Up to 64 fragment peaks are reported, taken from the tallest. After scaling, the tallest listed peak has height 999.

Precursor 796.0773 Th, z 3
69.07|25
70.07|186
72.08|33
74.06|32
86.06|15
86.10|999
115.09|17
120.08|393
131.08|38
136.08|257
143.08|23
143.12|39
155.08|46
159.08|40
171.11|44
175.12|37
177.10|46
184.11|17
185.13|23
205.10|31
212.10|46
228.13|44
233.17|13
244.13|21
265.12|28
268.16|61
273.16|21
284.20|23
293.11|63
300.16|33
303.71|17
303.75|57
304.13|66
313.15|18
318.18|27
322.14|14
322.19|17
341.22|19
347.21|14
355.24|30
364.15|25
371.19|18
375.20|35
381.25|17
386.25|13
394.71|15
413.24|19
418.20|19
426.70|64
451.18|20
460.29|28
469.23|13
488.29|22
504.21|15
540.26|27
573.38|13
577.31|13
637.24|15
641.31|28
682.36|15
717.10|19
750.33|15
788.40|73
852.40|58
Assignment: GTYEADIAILGIGFLPNTAM(+15.99)FR
Estimated confidence: very high, 99%
Other contenders: none close
Modified residues: oxidation on M20
Chemical formula: C109H168N26O32S
Calculated mass: 2385.2039 Da
Mass error: +2.6 ppm
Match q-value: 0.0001
Measured neutral mass: 2385.210 Da
Annotation: 175.12 (y1) | 322.19 (y2) | 469.23 (y3) | 540.26 (y4) | 641.31 (y5) | 852.40 (y7) | 426.70 (y7 2+) | 159.08 (b2) | 322.14 (b3) | 451.18 (b4) | 637.24 (b6) | 750.33 (b7) | 577.31 (y5-CH4SO) | 788.40 (y7-CH4SO) | 418.20 (y7-NH3 2+) | 304.13 (b3-H2O) | 504.21 (b5-H2O) | 131.08 (a2) | 143.12 (internal LG-CO) | 171.11 (internal LG) | 177.10 (internal GF-CO) | 184.11 (internal PN-CO) | 185.13 (internal IA) | 205.10 (internal GF) | 212.10 (internal PN) | 228.13 (internal GIG) | 265.12 (internal TY) | 284.20 (internal ILG) | 293.11 (internal YE) | 300.16 (internal ADI) | 313.15 (internal PNT) | 318.18 (internal IGF) | 341.22 (internal LGIG) | 355.24 (internal AILG) | 364.15 (internal YEA) | 371.19 (internal ADIA) | 375.20 (internal GIGF) | 413.24 (internal DIAI) | 70.07 (imm. P) | 74.06 (imm. T) | 86.10 (imm. L/I) | 120.08 (imm. F) | 136.08 (imm. Y)

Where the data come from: Species: Fructobacillus tropaeoli. Recorded for this sample: strain: CRL 2034; material: cell-free extract; medium: MRSf; time: 24 h growth; extract: size-exclusion chromatography selenium peak fraction, trypsin digest. For digestion, trypsin was used. The measurements used Q Exactive HF as the mass spectrometer and HCD for fragmentation.